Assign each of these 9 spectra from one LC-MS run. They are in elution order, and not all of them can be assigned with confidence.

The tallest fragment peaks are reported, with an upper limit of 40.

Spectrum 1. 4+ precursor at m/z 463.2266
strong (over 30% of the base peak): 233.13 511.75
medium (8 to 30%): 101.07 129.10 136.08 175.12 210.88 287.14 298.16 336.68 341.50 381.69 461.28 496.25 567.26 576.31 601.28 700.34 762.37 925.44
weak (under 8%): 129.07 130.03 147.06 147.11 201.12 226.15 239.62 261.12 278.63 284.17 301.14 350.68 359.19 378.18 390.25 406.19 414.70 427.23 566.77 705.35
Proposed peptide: KPNSC[+71.0371]VQPYGEDASKR
Posterior probability: 90%
Runners-up: -
Measured neutral mass: 1848.877 Da
Labelled peaks: 101.07 immonium Q, 136.08 immonium Y, 175.12 y1, 226.15 b2, 233.13 int(PY-CO), 261.12 int(PY), 301.14 b5++, 341.50 y9+++, 350.68 b6++, 381.69 y7++, 390.25 y3, 406.19 b7-NH3++, 414.70 b7++, 427.23 b4, 461.28 y4, 511.75 y9++, 566.77 y10-H2O++, 567.26 y10-NH3++, 576.31 y5, 601.28 b5, 700.34 b6, 705.35 y6, 762.37 y7

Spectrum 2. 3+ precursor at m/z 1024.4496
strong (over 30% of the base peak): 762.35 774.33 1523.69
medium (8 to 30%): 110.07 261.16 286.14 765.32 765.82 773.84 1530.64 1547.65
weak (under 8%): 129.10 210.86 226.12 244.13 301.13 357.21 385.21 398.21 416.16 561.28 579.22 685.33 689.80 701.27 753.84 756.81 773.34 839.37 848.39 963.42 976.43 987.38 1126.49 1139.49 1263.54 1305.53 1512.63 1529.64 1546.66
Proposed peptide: unassigned
Measured neutral mass: 3070.327 Da

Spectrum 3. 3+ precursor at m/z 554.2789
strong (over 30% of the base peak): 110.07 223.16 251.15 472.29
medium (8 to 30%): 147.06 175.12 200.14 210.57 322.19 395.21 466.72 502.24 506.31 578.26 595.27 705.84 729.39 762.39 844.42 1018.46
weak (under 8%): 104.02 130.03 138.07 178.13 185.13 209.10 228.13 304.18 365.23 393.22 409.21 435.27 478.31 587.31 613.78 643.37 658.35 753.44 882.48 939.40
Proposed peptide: HLAIAHC[+71.0371]DAADPISR
Posterior probability: 90%
Runners-up: -
Measured neutral mass: 1659.815 Da
Labelled peaks: 110.07 immonium H, 175.12 y1, 185.13 int(LA), 209.10 int(AH), 223.16 a2, 228.13 y4-NH3++, 251.15 b2, 304.18 b3-H2O, 322.19 b3, 393.22 int(AIAH), 409.21 b7++, 435.27 b4, 466.72 b8++, 472.29 y4, 478.31 a5, 502.24 b9++, 506.31 b5, 578.26 y10++, 587.31 y5, 595.27 b11++, 613.78 y11++, 643.37 b6, 658.35 y6, 705.84 y13++, 729.39 y7, 762.39 y14++, 844.42 y8, 1018.46 y9

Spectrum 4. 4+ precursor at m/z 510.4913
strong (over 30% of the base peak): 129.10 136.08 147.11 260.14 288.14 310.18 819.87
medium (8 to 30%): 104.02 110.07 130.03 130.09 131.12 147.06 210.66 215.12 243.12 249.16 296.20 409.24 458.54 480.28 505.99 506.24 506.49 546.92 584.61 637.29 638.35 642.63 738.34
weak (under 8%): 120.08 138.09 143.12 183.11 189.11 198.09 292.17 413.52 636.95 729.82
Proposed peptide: LC[+71.0371]IYGNHDHGGYGTAVYK
Posterior probability: 90%
Runners-up: -
Measured neutral mass: 2037.936 Da
Labelled peaks: 110.07 immonium H, 129.10 y1-H2O, 130.09 y1-NH3, 136.08 immonium Y, 147.11 y1, 260.14 a2, 288.14 b2, 292.17 y2-H2O, 310.18 y2, 409.24 y3, 413.52 b11+++, 480.28 y4, 505.99 precursor-H2O++++, 506.24 precursor-NH3++++, 506.49 precursor-NH3++++ iso1, 546.92 y15+++, 584.61 y16+++, 638.35 y6, 642.63 y17+++, 729.82 b13++, 738.34 y14++, 819.87 y15++

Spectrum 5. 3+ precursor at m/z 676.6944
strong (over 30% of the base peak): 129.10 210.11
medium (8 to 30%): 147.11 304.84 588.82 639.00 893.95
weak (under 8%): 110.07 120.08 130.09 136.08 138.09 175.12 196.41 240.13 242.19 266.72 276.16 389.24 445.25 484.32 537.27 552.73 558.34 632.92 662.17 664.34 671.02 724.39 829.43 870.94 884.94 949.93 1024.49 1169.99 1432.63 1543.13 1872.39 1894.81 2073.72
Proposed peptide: LKEYKTQLGDQYTALEK
Posterior probability: 99%
Runners-up: -
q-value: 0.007; Measured neutral mass: 2027.061 Da
Labelled peaks: 129.10 y1-H2O, 130.09 y1-NH3, 136.08 immonium Y, 147.11 y1, 242.19 b2, 276.16 y2, 389.24 y3, 588.82 b10++, 639.00 y16+++, 671.02 precursor-NH3+++, 724.39 y6, 829.43 y14++, 884.94 y15-H2O++, 893.95 y15++, 1024.49 y9

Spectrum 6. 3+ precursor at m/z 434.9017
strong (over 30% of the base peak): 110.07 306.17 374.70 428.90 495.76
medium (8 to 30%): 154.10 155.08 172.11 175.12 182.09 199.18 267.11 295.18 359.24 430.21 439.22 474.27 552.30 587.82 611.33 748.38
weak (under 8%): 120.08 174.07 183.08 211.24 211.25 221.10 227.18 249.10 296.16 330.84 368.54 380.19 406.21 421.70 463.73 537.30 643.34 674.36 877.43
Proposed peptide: QAEHILLHGER
Posterior probability: 45%
Runners-up: QAEHILHLGER 15%
Measured neutral mass: 1301.683 Da
Labelled peaks for the first candidate: 110.07 immonium H, 172.11 a2, 175.12 y1, 182.09 b2-H2O, 183.08 b2-NH3, 199.18 int(IL-CO), 227.18 int(IL), 249.10 int(EH-H2O), 267.11 int(EH), 306.17 y5++, 368.54 y9+++, 380.19 int(EHI), 428.90 precursor-H2O+++, 552.30 y9++, 587.82 y10++, 611.33 y5, 674.36 b6-H2O

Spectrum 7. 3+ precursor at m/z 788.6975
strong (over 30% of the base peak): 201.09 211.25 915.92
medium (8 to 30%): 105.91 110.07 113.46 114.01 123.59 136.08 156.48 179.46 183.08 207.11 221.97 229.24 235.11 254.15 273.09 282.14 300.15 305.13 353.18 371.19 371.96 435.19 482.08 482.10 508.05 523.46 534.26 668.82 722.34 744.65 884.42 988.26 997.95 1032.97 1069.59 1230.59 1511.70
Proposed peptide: EAVAYPGESEHQTGLAM(ox)DISSR
Posterior probability: 60%
Runners-up: -
Measured neutral mass: 2363.071 Da
Labelled peaks: 110.07 immonium H, 136.08 immonium Y, 183.08 b2-H2O, 201.09 b2, 207.11 int(AY-CO), 235.11 int(AY), 282.14 b3-H2O, 300.15 b3, 353.18 b4-H2O, 371.19 b4, 534.26 b5, 722.34 y13-NH3++, 915.92 y17++, 1032.97 y19++

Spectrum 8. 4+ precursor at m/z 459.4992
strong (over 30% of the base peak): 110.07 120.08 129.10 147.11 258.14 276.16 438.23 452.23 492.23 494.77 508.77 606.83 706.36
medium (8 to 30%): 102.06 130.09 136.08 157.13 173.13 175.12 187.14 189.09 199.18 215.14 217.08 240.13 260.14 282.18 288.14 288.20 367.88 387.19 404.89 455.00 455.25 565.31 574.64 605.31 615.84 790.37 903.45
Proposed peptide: LC[+71.0371]VLHEHLLTLSEEK
Posterior probability: 90%
Runners-up: -
Measured neutral mass: 1833.968 Da
Labelled peaks: 102.06 immonium E, 110.07 immonium H, 129.10 y1-H2O, 130.09 y1-NH3, 147.11 y1, 187.14 int(LT-CO), 189.09 int(SE-CO), 215.14 int(LT), 217.08 int(SE), 258.14 y2-H2O, 260.14 a2, 276.16 y2, 288.14 b2, 387.19 y3-H2O, 452.23 b7++, 455.00 precursor-H2O++++, 455.25 precursor-NH3++++, 492.23 y4, 508.77 b8++, 565.31 b9++, 574.64 y14+++, 605.31 y5, 606.83 b10-H2O++, 615.84 b10++, 706.36 y6, 903.45 b7

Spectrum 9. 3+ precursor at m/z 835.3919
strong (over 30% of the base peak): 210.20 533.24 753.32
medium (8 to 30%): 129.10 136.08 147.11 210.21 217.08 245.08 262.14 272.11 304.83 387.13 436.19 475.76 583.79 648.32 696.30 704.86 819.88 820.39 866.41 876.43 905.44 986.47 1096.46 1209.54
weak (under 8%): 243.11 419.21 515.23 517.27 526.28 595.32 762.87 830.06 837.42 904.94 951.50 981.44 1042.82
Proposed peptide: TKEHVNQLTDELDDLGYPC[+71.0371]DK
Posterior probability: 90%
Runners-up: -
Measured neutral mass: 2503.154 Da
Labelled peaks: 129.10 y1-H2O, 136.08 immonium Y, 147.11 y1, 217.08 int(TD), 243.11 int(NQ), 245.08 int(DE), 262.14 y2, 272.11 int(PC[+71.0371]), 387.13 int(PC[+71.0371]D), 419.21 b7++, 436.19 y3, 475.76 b8++, 515.23 y4-H2O, 517.27 b9-H2O++, 526.28 b9++, 533.24 y4, 583.79 b10++, 595.32 b5, 648.32 b11++, 696.30 y5, 704.86 b12++, 753.32 y6, 819.88 b14++, 820.39 b14++ iso1, 837.42 b7, 866.41 y7, 876.43 b15++, 904.94 b16++, 905.44 b16++ iso1, 981.44 y8, 986.47 b17++, 1096.46 y9, 1209.54 y10

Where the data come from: The sample analysed here came from Bacillus subtilis subsp. subtilis str. 168. Whole-cell crosslinking mass spectrometry maps protein-protein interactions in Bacillus subtilis. Cells were crosslinked in suspension with the cleavable crosslinker DSSO, lysed, and this dataset covers the cell debris (insoluble) proteome, digested, enriched and fractionated by strong cation exchange and peptide size exclusion chromatography. Interactions were used to validate AlphaFold-Multimer structural models. Experimental condition: strain: 168; material: cell debris (insoluble fraction); treatment: in-cell crosslinking with DSSO; fraction: SCX 14. Proteolysis: trypsin. MS/MS acquired on Q Exactive HF.